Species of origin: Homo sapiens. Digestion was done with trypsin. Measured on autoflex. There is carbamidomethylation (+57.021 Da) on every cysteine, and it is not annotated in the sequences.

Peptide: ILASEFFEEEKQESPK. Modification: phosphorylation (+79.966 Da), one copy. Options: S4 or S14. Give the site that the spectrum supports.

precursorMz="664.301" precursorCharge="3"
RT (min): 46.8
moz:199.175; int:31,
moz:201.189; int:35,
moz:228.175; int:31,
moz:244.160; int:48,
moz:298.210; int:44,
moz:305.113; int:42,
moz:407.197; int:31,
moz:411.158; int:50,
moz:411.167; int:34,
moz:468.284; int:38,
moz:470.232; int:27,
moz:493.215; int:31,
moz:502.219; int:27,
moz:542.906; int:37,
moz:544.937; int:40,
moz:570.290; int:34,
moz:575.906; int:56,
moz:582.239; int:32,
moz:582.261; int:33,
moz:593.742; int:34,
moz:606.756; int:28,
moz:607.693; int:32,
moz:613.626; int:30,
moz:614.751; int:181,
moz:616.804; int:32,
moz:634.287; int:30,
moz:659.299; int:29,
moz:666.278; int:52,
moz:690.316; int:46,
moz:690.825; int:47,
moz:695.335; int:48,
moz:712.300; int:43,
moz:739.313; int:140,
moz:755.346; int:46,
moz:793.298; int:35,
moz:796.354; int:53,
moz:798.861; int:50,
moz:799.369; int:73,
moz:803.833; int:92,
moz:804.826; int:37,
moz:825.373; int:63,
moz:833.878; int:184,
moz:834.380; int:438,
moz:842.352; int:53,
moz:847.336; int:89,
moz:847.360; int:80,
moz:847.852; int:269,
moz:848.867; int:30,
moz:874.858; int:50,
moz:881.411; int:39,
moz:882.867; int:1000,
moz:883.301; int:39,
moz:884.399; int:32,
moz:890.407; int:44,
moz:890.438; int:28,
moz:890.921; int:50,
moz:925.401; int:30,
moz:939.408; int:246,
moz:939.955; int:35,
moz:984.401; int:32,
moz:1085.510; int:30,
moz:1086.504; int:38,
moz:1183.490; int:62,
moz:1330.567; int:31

ILASEFFEEEKQES(+79.97)PK, with S14 as the site. Checked against y11 2+ at 739.313, y12 2+ at 803.833 and y9 at 1183.490: S14 fits, no fit for S4.

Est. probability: 0.99
Annotation:
| m/z | ion |
|---|---|
| 882.87 | y14 2+ |
| 939.41 | y15 2+ |
| 833.88 | y14-H3PO4 2+ |
| 739.31 | y11 2+ |
| 803.83 | y12 2+ |
| 847.36 | y13 2+ |
| 825.37 | b14-H3PO4 2+ |
| 1183.49 | y9 |
| 796.35 | y6 |
| 690.32 | y11-H3PO4 2+ |
| 298.21 | b3 |
| 1086.50 | y9-H3PO4 13C |
| 570.29 | y5-H3PO4 |
| 411.17 | y3 |
| 1330.57 | y10 |
| 925.40 | y7 |
| 1085.51 | y9-H3PO4 |
| 890.44 | y15-H3PO4 2+ |